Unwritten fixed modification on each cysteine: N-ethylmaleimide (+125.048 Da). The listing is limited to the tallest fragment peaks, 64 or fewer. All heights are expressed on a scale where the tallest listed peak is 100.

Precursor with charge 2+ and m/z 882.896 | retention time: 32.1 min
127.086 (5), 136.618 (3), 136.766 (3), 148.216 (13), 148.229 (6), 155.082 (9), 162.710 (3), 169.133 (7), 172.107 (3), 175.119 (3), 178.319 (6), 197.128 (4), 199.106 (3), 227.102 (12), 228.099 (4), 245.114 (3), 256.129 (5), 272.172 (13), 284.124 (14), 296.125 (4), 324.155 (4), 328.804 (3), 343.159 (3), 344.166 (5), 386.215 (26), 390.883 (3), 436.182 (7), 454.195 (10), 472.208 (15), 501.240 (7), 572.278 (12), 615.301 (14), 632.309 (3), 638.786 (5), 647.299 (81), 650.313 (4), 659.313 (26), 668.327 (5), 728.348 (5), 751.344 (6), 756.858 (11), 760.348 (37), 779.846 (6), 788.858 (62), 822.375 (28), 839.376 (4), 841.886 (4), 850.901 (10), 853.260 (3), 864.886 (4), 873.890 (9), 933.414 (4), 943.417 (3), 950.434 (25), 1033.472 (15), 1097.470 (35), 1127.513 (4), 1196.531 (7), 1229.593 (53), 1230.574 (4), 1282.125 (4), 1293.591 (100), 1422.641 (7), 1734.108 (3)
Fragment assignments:
ion	m/z
internal GP-CO	127.086
internal GP	155.082
internal PV-CO	169.133
y1	175.119
internal PV	197.128
internal PE-CO	199.106
internal PE	227.102
b3-H2O	228.099
internal TGP	256.129
y2	272.172
internal GPE	284.124
internal PEP	324.155
b4	343.159
internal PVM[Oxidation]	344.166
y3	386.215
b5-H2O	454.195
b5	472.208
y4	501.240
y5	572.278
y11-CH4SO++	615.301
y11-NH3++	638.786
y11++	647.299
b7-H2O	650.313
y6	659.313
b7	668.327
y13-CH4SO++	728.348
y13-H2O++	751.344
y14-CH4SO++	756.858
y13++	760.348
y14-H2O++	779.846
y14++	788.858
y7	822.375
y15++	839.376
p-CH4SO++	850.901
p-H2O++	873.890
y8-NH3	933.414
b9	943.417
y8	950.434
y9-CH4SO	1033.472
y9	1097.470
y10	1196.531
y11-CH4SO	1229.593
y11	1293.591
y12	1422.641
Top hit: STGPEPVM[Oxidation]QYSADNPR
Confidence: almost certain
Modifications: oxidation on M8 | Explained intensity: 90% | Measured neutral mass: 1763.777 Da

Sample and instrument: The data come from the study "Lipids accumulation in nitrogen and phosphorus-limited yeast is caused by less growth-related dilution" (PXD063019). Species listed for the study: Yarrowia lipolytica and Rhodotorula toruloides. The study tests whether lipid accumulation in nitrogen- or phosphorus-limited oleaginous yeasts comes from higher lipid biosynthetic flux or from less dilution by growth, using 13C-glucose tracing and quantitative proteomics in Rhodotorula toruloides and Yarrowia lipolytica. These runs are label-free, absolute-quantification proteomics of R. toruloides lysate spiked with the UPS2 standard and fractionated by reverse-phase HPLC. Conditions of this sample: strain: IFO0880; material: cells; method: label-free data-dependent acquisition, Orbitrap Fusion Lumos. Enzyme used for proteolysis: trypsin. MS2 fragmentation method: HCD.